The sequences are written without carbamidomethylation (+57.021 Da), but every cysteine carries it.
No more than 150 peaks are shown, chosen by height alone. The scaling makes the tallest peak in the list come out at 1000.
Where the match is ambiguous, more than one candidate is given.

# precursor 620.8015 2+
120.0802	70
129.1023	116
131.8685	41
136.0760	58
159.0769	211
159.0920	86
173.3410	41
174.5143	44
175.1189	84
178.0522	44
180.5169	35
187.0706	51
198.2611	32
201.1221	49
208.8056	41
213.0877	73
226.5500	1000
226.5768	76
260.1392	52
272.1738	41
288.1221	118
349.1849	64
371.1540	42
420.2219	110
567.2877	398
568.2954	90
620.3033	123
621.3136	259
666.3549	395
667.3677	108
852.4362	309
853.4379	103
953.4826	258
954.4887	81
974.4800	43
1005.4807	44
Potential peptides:
- TGETWVFASSR, near certain, 99%
Modified residues: none | Monoisotopic mass: 1239.5884 Da | Share of listed intensity explained: 52% | Cleavages seen: 8 of 10 | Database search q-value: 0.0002 | Protein match: GDP-L-fucose synthase (FOMPIDRAFT_1122425, S8E779) | Residues: 36-46 | Precursor neutral mass: 1239.588 Da | Order not shown by the fragments: T1-G2
Fragment matches: 120.0802 (imm. F), 159.0769 (b2), 159.0920 (imm. W), 175.1189 (y1), 187.0706 (internal-GE), 288.1221 (b3), 349.1849 (y3), 371.1540 (b4-H2O), 420.2219 (y4), 567.2877 (y5), 568.2954 (y5 isotope), 666.3549 (y6), 852.4362 (y7), 853.4379 (y7 isotope), 953.4826 (y8), 954.4887 (y8 isotope)

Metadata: Origin (species): Fomitopsis pinicola. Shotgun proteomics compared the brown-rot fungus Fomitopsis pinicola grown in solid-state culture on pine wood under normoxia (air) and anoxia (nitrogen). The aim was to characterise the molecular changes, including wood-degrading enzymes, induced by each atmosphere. The protease here was trypsin. Instrument used: Orbitrap Exploris 480.